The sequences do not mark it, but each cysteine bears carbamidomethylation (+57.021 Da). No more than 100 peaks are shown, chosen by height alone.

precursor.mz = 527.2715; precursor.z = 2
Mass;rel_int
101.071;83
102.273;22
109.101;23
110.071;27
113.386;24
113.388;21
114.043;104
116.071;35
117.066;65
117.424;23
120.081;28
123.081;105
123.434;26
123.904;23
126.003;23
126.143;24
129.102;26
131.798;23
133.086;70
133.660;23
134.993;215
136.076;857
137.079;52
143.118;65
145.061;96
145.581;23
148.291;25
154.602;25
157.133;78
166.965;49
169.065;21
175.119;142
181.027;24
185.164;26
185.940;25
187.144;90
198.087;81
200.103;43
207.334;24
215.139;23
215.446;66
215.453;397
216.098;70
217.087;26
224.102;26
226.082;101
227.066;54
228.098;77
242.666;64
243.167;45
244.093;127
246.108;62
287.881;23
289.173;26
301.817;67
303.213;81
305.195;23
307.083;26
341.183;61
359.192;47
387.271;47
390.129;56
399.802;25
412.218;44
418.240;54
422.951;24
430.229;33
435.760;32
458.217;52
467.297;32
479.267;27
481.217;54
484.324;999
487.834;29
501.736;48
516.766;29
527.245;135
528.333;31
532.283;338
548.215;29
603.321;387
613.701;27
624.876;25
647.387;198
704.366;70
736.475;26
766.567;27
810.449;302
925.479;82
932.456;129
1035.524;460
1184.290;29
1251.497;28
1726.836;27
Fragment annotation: y1 +R = 175.119; y3 +VL = 387.271; y4 +P = 484.324; y4^2 = 242.666; y5 +Y = 647.387; y6 +Y = 810.449; y7 +D = 925.479; b2 +QD = 244.093; y4-NH3 = 467.297; b2-H2O = 226.082; b2-NH3 = 227.066; b3-NH3 = 390.129; a1 = 101.071; a2 = 216.098; immonium Y = 136.076; immonium Y 13C = 137.079
Possible identities:
* QDYYPVLR: high
PTMs: none | Chemical formula: C49H72N12O14 | Theoretical neutral mass: 1052.5291 Da | Error: -0.6 ppm | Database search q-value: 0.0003 | Protein's organism: Synechocystis sp. | Residues whose order the peaks leave open: V6-L7

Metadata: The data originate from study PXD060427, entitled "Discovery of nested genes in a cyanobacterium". This one is from Synechocystis sp. PCC 6803. Experimental condition: strain: PCC 6803; material: cells; genotype: wild type with plasmid pVZ322S expressing Slr1079-3xFLAG; treatment: bait: Slr1079-3xFLAG; time: 24 h after rhamnose induction; medium: CD medium (high-density cultivation); extract: anti-FLAG co-immunoprecipitation eluate. Cleaved with trypsin. The data come from Q Exactive HF. Peaks come from MaxQuant's processed lists, in which most multiply charged fragments are given as 1+.